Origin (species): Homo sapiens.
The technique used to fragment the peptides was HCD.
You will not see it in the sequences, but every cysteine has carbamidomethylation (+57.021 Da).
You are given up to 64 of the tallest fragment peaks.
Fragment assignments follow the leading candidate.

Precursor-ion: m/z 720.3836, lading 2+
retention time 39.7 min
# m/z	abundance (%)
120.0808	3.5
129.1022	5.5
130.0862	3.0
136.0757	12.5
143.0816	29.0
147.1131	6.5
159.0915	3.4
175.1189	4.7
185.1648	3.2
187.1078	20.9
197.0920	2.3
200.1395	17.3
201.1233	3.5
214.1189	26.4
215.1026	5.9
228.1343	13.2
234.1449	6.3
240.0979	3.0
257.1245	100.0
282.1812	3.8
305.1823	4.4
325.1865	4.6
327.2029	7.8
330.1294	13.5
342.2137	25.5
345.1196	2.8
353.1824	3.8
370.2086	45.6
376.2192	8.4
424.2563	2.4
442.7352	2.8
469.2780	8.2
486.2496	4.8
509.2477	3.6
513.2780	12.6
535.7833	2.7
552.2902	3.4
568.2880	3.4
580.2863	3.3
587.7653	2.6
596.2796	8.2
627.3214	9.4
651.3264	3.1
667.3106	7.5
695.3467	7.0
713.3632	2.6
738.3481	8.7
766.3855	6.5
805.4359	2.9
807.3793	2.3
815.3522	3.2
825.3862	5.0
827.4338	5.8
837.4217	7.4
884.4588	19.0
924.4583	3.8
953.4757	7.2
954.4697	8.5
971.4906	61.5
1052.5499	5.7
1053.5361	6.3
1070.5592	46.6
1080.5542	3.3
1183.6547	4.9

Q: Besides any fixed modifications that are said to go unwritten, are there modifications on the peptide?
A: Yes, specifically carbamylation on the N-terminus.

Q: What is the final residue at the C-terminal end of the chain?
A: K, that is, lysine.

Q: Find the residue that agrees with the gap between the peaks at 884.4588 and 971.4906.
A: The observed gap, 87.0318, agrees with the residue mass of serine (S), 87.0320.

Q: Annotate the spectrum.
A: 147.1131 [y1], 234.1449 [y2], 305.1823 [y3], 376.2192 [y4], 513.2780 [y5], 627.3214 [y6], 827.4338 [y8], 884.4588 [y9], 442.7352 [y9(2+)], 971.4906 [y10], 486.2496 [y10(2+)], 1070.5592 [y11], 535.7833 [y11(2+)], 143.0816 [b1], 257.1245 [b2], 370.2086 [b3], 469.2780 [b4], 129.1022 [y1-H2O], 130.0862 [y1-NH3], 953.4757 [y10-H2O], 954.4697 [y10-NH3], 1052.5499 [y11-H2O], 1053.5361 [y11-NH3], 240.0979 [b2-NH3], 353.1824 [b3-NH3], 342.2137 [a3], 187.1078 [int. VS], 200.1395 [int. NI-CO], 201.1233 [int. SL], 228.1343 [int. NI], 327.2029 [int. NIV]

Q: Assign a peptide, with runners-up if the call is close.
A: [Carbamyl]-VNIVSGSLNHAASK (prob. 99%)

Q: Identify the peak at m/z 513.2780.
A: At m/z 513.2780: y5, corresponding to the last 5 residues (HAASK), charge 1+.

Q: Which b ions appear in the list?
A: b1, b2, b3 and b4.